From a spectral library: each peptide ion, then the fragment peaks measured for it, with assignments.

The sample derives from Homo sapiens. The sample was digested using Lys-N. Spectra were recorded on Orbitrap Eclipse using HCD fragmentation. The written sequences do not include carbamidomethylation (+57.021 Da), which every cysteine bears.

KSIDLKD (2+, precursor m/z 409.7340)
129.090 5
129.102 100
134.044 5 y1
136.076 3
161.002 4
180.936 2
199.106 3 b2-NH3
221.005 4
229.012 4
229.037 5
242.186 7
262.139 13 y2
315.997 5
316.149 14 int(SID)
326.334 3
375.223 10 y3
401.222 6 parent-NH3²⁺
426.232 4 b4-H2O
427.217 9 b4-NH3
429.236 4 int(SIDL)
444.246 8 b4
490.250 6 y4
529.338 4
539.317 4 b5-H2O
557.325 5 b5
590.370 11
603.337 5 y5
689.435 11
690.357 13 y6
691.372 5
Estimated probability: 98%

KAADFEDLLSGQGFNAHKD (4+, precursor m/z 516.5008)
120.080 85 imm. F
129.102 67
140.489 17
142.501 14
142.822 16
164.492 15
189.603 15
201.124 35 int(LS)
229.043 35
260.983 18
262.139 31 y2
266.160 20 int(HK)
277.494 16
340.200 16
386.202 36 b4
394.685 23 y7²⁺
399.197 33 y3
459.225 18
487.229 44 y9²⁺
522.237 16 y10-NH3²⁺
530.743 31 y10²⁺
531.246 37 y10²⁺ isotope
533.274 35 b5
539.760 18
584.286 35 y5
587.286 27 y11²⁺
587.780 21
655.327 28
777.335 100 b7
788.371 86 y7
890.426 46 b8
1060.484 26 y10
1955.436 22
Estimated probability: 99%

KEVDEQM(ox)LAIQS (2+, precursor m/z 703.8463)
121.444 12
124.104 14
129.102 58
216.098 58 y2-H2O
217.082 43 y2-NH3
229.030 41
234.109 48 y2
242.148 18 int(IQ)
285.252 13
313.185 12 int(AIQ)
438.690 76 b7²⁺
472.234 14 b4
540.735 13
729.331 14 b6
736.673 18
749.324 22
784.371 22
876.381 44 b7
902.407 14
989.460 43 b8
996.492 31 b9-CH4SO
1060.488 100 b9
1107.624 13
1109.578 15 b10-CH4SO
1173.576 58 b10
Estimated probability: 99%